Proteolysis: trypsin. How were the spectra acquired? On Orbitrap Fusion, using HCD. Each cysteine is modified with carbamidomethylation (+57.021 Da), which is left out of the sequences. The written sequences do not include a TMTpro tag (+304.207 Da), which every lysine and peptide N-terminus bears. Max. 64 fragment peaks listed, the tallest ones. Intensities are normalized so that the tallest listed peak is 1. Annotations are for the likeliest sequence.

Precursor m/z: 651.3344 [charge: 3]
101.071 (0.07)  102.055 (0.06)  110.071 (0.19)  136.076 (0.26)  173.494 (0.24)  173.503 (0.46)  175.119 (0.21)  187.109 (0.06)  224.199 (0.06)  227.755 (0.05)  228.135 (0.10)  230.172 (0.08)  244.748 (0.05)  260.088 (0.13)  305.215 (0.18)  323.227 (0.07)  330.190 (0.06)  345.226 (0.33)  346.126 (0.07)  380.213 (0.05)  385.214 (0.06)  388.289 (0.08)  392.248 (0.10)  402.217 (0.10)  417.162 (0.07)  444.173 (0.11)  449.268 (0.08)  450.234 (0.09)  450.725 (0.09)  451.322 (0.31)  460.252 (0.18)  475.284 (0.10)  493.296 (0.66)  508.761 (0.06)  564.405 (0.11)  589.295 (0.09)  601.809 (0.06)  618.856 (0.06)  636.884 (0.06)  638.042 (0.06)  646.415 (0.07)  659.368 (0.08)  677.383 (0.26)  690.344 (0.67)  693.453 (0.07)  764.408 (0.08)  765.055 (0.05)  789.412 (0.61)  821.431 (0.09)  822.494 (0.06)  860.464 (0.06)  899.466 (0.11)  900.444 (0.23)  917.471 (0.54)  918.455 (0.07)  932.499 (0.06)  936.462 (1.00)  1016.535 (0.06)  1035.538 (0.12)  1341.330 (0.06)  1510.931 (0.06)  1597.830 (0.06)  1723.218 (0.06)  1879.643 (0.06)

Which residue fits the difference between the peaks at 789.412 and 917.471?
Gap: 128.059 | Match: glutamine (Q) | Residue mass: 128.059

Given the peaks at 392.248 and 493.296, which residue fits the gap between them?
Difference 101.048, in line with threonine (T) (residue mass 101.048).

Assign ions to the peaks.
175.119 y1+; 345.226 y3+; 460.252 y4+; 589.295 y5+; 690.344 y6+; 789.412 y7+; 917.471 y8+; 1016.535 y9+; 392.248 b1+; 493.296 b2+; 677.383 b4+; 764.408 b5+; 821.431 b6+; 936.462 b7+; 1035.538 b8+; 899.466 y8-H2O+; 900.444 y8-NH3+; 450.234 y8-H2O++; 450.725 y8-NH3++; 475.284 b2-H2O+; 659.368 b4-H2O+; 918.455 b7-H2O+; 228.135 internal-VQ; 260.088 internal-SGD; 346.126 internal-TED; 417.162 internal-TEDA; 444.173 internal-PSSGD; 101.071 immonium Q; 102.055 immonium E; 305.215 cleaved tag

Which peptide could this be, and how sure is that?
  STPSSGDVQVTEDAVR | almost certain, 99%

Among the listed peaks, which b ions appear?
b1, b2, b4, b5, b6, b7 and b8.

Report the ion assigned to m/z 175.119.
You are looking at y1+ at m/z 175.119, which corresponds to the last residue (R), charge 1+.

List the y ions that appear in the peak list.
y1, y3, y4, y5, y6, y7, y8 and y9.

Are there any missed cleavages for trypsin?
Zero missed sites.